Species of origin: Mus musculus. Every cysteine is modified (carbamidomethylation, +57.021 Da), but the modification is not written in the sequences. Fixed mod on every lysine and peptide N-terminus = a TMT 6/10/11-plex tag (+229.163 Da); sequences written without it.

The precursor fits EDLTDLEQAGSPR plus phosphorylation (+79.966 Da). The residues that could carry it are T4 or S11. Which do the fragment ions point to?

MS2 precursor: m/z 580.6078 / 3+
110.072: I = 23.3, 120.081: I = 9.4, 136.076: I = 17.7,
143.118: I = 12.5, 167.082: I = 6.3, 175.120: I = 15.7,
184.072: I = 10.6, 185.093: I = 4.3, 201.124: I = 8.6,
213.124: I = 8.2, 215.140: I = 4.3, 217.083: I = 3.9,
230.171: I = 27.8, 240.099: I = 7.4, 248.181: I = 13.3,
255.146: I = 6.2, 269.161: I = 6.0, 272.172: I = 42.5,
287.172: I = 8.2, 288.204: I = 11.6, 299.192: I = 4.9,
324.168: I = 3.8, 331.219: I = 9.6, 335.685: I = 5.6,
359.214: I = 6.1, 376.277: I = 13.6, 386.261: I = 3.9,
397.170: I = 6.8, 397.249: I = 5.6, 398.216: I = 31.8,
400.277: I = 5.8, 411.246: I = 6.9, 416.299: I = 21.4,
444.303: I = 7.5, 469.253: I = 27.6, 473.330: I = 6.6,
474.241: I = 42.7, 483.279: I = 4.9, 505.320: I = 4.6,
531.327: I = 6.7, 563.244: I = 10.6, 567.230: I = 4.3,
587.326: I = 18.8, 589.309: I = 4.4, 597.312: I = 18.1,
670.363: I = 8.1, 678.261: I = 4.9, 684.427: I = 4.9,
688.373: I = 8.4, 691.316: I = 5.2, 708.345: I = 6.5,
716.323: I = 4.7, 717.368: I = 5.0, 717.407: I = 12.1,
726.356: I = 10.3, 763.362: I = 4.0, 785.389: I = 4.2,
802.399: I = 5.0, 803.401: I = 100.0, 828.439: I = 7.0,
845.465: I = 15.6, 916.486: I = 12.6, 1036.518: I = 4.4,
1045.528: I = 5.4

Position of the modification: S11. Written out: EDLTDLEQAGS[+79.9663]PR. It is S11, and not T4, that fits b4+ at 688.373, b5+ at 803.401 and b6+ at 916.486.

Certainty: near certain
Explained peaks: 175.120 y1+, 215.140 internal LT, 217.083 internal TD, 230.171 intact tag, 255.146 y2-NH3+, 272.172 y2+, 331.219 a1+, 359.214 b1+, 398.216 y4-H3PO4+, 469.253 y5-H3PO4+, 474.241 b2+, 567.230 y5+, 587.326 b3+, 597.312 y6-H3PO4+, 670.363 b4-H2O+, 678.261 y6-NH3+, 688.373 b4+, 726.356 y7-H3PO4+, 785.389 b5-H2O+, 803.401 b5+, 916.486 b6+, 1045.528 b7+